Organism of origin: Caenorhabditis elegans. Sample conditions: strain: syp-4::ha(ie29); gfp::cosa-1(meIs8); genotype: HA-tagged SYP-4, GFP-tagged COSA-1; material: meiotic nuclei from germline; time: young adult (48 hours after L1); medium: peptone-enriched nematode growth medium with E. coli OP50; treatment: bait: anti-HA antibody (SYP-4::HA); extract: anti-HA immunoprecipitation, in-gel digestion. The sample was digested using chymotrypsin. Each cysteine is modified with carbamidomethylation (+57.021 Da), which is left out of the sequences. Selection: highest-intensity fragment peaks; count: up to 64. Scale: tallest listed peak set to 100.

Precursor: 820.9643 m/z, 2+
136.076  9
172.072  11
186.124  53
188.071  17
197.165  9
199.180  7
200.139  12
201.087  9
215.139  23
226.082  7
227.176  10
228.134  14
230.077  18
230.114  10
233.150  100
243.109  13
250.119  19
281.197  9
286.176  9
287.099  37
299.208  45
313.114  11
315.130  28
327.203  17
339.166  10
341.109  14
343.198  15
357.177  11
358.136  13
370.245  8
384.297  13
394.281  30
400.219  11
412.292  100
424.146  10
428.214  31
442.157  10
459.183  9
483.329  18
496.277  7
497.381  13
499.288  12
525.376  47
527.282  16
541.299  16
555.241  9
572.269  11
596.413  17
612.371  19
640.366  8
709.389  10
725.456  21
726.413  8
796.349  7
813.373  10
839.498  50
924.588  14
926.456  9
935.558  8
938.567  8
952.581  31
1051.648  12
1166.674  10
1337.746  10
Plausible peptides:
1) IGKIIAENLVDNGATL	near certain
PTMs: none; Elemental formula: C72H125N19O24; Explained intensity: 75%; Backbone bonds with an ion: 11 of 15; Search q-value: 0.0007
Fragment assignments:
233.15 → y2
299.21 → b3
412.29 → b4
525.38 → b5
596.41 → b6
725.46 → b7
839.50 → b8
952.58 → b9
1051.65 → b10
1166.67 → b11
1337.75 → b13
215.14 → y2-18
286.18 → y3-18
343.20 → y4-18
572.27 → y6-18
281.20 → b3-18
394.28 → b4-18
935.56 → b9-17
384.30 → a4
497.38 → a5
924.59 → a9
172.07 → int NG
186.12 → int GK
199.18 → int II-28
200.14 → int NL-28
201.09 → int AE
227.18 → int II
228.13 → int NL
230.08 → int DN
230.11 → int GAT
243.11 → int NGA
287.10 → int DNG
315.13 → int AEN
327.20 → int NLV
339.17 → int ENL-18
357.18 → int ENL
358.14 → int DNGA
428.21 → int IAEN